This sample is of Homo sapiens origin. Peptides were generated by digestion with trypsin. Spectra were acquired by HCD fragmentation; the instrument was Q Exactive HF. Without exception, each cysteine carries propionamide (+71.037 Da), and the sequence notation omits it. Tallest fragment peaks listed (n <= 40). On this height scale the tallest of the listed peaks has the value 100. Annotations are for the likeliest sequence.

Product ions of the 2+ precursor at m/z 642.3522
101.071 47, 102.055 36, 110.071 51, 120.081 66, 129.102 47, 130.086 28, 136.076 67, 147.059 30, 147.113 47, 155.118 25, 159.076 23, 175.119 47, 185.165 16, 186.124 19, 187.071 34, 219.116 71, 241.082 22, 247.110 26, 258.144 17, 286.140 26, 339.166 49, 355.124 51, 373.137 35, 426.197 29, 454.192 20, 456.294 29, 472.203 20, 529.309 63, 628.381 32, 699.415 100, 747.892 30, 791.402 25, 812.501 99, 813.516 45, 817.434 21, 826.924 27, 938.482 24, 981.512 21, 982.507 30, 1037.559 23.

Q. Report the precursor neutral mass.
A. That works out to 1282.690 Da: (m/z − 1.00728) × 2.

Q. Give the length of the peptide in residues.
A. A total of 12 residues.

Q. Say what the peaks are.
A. 175.119 y(1), 529.309 y(5), 628.381 y(6), 699.415 y(7), 812.501 y(8), 456.294 y(9) 2+, 373.137 b(3), 472.203 b(4), 241.082 b(2)-H2O, 355.124 b(3)-H2O, 454.192 b(4)-H2O, 102.055 a(1), 258.144 int(LGS)

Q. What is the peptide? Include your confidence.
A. EENVIAVPLGSR
Confidence: 99%
Other possibilities: nothing close

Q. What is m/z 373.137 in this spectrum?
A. The m/z 373.137 peak is b(3), meaning the first 3 residues (EEN), charge 1+.

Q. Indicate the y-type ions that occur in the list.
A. y1, y5, y6, y7, y8 and y9.

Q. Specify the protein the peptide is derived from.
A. ADAMTS-like protein 3 (ADAMTSL3, P82987), residues 244 to 255.

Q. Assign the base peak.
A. At m/z 699.415: y(7), corresponding to the last 7 residues (AVPLGSR), charge 1+.